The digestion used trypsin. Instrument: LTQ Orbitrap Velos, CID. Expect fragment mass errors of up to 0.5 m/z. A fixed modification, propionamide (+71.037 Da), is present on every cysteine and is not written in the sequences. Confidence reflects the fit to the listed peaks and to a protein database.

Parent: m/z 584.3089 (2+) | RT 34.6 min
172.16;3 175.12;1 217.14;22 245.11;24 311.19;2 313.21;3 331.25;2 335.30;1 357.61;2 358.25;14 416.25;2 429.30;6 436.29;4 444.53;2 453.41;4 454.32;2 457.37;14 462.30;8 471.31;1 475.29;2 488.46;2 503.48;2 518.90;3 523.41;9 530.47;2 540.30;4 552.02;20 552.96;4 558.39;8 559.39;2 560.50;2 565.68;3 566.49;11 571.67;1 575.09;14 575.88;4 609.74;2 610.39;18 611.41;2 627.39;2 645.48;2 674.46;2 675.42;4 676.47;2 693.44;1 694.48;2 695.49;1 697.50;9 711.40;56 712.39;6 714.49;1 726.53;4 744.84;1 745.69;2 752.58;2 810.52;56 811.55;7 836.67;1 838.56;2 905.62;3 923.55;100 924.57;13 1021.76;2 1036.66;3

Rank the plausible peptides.
#1 MIIVTSSTGMK, 0.99

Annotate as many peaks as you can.
217.14 is a2, 245.11 is b2, 358.25 is b3, 429.30 is a4, 436.29 is y4, 457.37 is b4, 462.30 is y9 2+, 518.90 is y10 2+, 523.41 is y5, 540.30 is b5-H2O, 558.39 is b5, 559.39 is b5 isotope, 575.09 is precursor-H2O 2+, 610.39 is y6, 611.41 is y6 isotope, 627.39 is b6-H2O, 645.48 is b6, 711.40 is y7, 712.39 is y7 isotope, 810.52 is y8, 811.55 is y8 isotope, 905.62 is y9-H2O, 923.55 is y9, 924.57 is y9 isotope, 1036.66 is y10

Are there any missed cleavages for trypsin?
There are none.

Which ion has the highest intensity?
Ion y9 is the peak at m/z 923.55: the last 9 residues (IVTSSTGMK), charge 1+.

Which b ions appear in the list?
b2, b3, b4, b5 and b6.

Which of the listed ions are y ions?
y4, y5, y6, y7, y8, y9 and y10.